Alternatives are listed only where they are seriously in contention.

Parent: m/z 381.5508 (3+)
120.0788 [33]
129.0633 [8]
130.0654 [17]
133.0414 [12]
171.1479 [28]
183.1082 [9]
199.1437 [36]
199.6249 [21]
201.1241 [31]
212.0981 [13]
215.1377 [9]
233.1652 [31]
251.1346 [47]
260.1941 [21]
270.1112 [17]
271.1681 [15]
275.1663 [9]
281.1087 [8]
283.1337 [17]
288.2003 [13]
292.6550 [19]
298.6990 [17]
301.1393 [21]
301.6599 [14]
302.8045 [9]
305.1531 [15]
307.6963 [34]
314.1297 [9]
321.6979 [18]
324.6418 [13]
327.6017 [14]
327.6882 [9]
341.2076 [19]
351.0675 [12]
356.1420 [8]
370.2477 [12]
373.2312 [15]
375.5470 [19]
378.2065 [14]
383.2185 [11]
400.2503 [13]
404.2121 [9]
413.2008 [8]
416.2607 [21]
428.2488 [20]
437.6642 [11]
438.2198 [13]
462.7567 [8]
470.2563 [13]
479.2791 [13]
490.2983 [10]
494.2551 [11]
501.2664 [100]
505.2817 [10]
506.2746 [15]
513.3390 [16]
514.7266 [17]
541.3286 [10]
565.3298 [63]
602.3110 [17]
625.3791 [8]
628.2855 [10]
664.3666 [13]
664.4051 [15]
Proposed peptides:
1. ISGLGLTPEQK, 99%
PTMs: none; Theoretical neutral mass: 1141.6343 Da; Backbone bonds with an ion: 6 of 10; Precursor neutral mass: 1141.631 Da
Peaks accounted for: 275.1663 = y2+, 404.2121 = y3+, 501.2664 = y4+, 251.1346 = y4++, 602.3110 = y5+, 301.6599 = y5++, 201.1241 = b2+, 428.2488 = b5+, 541.3286 = b6+, 292.6550 = y5-H2O++, 378.2065 = y7-NH3++, 462.7567 = y9-H2O++, 506.2746 = y10-H2O++, 400.2503 = a5+, 513.3390 = a6+, 375.5470 = precursor-H2O+++

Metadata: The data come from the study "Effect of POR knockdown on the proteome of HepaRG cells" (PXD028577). Source organism: Homo sapiens. The peptides come from proteins digested with trypsin. The experiment used 6550 iFunnel Q-TOF LC/MS as its mass spectrometer.